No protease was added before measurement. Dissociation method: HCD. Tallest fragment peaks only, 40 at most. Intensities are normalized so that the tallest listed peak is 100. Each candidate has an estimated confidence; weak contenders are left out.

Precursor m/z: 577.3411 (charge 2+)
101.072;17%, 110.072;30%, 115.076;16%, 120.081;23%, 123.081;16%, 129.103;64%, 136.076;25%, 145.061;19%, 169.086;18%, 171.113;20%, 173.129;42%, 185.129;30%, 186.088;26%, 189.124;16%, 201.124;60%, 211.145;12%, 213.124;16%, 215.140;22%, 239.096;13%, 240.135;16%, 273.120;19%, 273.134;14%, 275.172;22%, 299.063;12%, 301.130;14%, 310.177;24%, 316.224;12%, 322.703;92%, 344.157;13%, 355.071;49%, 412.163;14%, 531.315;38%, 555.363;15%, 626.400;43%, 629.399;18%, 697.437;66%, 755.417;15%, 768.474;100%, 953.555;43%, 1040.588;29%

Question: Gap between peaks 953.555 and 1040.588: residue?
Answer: The peaks are 87.033 apart, matching serine (S) with residue mass 87.032.

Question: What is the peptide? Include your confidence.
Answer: LSGQAAARPLVA
Posterior probability: 0.99
Competing matches: none close

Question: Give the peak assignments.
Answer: 189.124: y(2); 555.363: y(5); 626.400: y(6); 697.437: y(7); 768.474: y(8); 953.555: y(10); 1040.588: y(11); 201.124: b(2); 755.417: b(8); 171.113: y(2)-18; 240.135: b(3)-18; 173.129: a(2); 273.120: internal-SGQ; 344.157: internal-SGQA; 101.072: imm. Q